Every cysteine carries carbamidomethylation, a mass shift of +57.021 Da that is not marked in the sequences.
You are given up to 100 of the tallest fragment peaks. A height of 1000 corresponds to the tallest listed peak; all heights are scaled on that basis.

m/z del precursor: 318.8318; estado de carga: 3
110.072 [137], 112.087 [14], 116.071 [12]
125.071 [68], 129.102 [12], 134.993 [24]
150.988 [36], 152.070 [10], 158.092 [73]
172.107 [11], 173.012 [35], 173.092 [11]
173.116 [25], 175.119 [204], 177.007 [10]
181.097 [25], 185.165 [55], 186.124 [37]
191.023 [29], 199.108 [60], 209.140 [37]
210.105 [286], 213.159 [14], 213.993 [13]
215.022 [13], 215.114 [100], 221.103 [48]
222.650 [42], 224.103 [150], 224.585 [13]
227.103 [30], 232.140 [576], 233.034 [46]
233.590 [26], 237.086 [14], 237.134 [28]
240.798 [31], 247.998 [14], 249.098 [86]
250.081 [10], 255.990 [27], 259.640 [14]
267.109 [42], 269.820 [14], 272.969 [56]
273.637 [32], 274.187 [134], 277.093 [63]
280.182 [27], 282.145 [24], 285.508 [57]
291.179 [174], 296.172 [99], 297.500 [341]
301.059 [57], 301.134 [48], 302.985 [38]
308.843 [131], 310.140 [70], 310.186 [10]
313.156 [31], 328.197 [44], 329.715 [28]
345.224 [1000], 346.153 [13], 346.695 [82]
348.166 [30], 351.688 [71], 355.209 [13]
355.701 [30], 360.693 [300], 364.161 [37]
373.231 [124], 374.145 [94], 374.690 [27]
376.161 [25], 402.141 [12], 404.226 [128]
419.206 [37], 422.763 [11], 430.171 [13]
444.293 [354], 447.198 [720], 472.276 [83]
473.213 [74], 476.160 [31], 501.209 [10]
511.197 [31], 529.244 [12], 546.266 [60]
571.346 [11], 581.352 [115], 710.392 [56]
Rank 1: M[Oxidation]PEHVLGR
Reliability: firm
Runners-up: -
Modifications: oxidation on M1; Chemical formula: C40H67N13O12S; Calculated mass: 953.4753 Da; Error: -1.8 ppm; Matched intensity: 64%; Protein match: Dual specificity mitogen-activated protein kinase kinase 5 (MAP2K5, Q13163); Protein positions: 255-262; Organism: Homo sapiens; Measured neutral mass: 953.474 Da; Order not fixed by the main ion series: none
Peak identities: imm(H) = 110.07 | imm(R-NH3) = 112.09 | y1-NH3 = 158.09 | y3 2+ = 173.12 | y1 = 175.12 | b2-CH4SO = 181.10 | internal VL-CO = 185.17 | internal PE-CO = 199.11 | internal HV-CO = 209.14 | internal VL = 213.16 | y2-NH3 = 215.11 | y4 2+ = 222.65 | internal PE = 227.10 | y2 = 232.14 | internal HV = 237.13 | internal EH-H2O = 249.10 | internal EH = 267.11 | y7 3+ = 269.82 | y5 2+ = 291.18 | p-CH4SO 3+ = 297.50 | b3-CH4SO = 310.14 | p-NH3 3+ = 313.16 | y3-NH3 = 328.20 | y3 = 345.22 | internal PEH-H2O = 346.15 | y6-H2O 2+ = 346.70 | y6 2+ = 355.70 | internal PEH = 364.16 | y7 2+ = 404.23 | y4 = 444.29 | b4-CH4SO = 447.20 | b4 = 511.20 | b5-CH4SO = 546.27 | y5 = 581.35 | y6 = 710.39

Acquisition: The sample analysed here came from Homo sapiens. Digestion: trypsin. Fragmentation was done with HCD.